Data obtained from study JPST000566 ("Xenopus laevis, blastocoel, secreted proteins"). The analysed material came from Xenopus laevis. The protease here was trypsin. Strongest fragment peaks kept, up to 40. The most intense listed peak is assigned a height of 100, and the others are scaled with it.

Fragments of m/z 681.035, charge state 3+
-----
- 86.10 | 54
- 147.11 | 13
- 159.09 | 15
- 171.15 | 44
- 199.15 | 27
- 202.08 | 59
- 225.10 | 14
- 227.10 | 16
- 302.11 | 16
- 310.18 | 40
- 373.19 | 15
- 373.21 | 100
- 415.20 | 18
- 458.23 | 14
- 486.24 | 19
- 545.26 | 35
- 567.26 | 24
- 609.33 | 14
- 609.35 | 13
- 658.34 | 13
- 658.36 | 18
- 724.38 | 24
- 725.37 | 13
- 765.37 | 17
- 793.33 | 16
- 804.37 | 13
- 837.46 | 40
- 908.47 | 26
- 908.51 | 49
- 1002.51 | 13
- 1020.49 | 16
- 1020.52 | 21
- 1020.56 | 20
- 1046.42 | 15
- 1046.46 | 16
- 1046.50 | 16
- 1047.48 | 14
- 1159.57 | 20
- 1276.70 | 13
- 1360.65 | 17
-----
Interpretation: VVENVHSPSAIAIDWIYK (99%)
Formula: C95H145N23O27; Calculated monoisotopic mass: 2040.0680 Da; Intensity explained: 42%; Protein match: Very low-density lipoprotein receptor isoform X1 (vldlr.L, A0A1L8HY46); Residues: 509-526; Protein's organism: Xenopus laevis; Stretches of unproven order: E3-S7, P8-A10, W15-I16
Interpreted peaks:
m/z 147.11: y1
m/z 310.18: y2
m/z 609.33: y4
m/z 724.38: y5
m/z 837.46: y6
m/z 908.47: y7
m/z 1276.70: y11
m/z 199.15: b2
m/z 765.37: b7
m/z 1020.52: b10
m/z 1002.51: b10-H2O
m/z 171.15: a2
m/z 415.20: int. IDW
m/z 486.24: int. AIDW
m/z 86.10: imm(L/I)
m/z 159.09: imm(W)